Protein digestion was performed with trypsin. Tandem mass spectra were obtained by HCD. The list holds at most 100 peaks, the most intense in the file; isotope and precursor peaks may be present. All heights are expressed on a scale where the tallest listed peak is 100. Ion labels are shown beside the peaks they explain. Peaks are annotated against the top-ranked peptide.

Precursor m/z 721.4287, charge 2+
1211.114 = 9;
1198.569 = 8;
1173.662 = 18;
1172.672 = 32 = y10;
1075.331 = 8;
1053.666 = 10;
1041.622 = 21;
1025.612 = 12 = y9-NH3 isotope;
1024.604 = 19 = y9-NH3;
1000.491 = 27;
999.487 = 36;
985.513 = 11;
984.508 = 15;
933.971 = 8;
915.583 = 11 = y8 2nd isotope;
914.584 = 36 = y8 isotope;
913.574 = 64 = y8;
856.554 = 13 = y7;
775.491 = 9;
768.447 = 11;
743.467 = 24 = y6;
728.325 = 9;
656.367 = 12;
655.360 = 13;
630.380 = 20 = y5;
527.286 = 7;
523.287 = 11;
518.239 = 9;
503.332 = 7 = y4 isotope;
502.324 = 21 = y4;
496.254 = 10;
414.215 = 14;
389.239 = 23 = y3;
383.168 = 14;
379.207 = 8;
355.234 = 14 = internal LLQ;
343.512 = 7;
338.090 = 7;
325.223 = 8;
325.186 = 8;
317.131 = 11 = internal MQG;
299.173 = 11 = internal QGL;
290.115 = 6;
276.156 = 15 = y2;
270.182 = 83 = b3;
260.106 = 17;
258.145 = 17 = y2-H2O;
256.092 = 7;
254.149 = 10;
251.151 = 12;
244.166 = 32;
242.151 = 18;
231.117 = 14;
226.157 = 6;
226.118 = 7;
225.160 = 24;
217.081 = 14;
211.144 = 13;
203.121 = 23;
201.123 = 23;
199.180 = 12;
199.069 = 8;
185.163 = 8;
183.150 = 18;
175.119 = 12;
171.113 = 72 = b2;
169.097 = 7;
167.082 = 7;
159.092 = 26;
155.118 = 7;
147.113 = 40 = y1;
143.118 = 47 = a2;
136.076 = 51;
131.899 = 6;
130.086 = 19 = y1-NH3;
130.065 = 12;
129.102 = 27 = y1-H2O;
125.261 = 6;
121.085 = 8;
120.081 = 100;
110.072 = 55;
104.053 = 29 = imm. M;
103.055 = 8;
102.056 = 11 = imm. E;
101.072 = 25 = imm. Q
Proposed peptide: GLVMQGLLQLLEK
Confidence: 0.99
Other contenders: none
Mass error: +3.8 ppm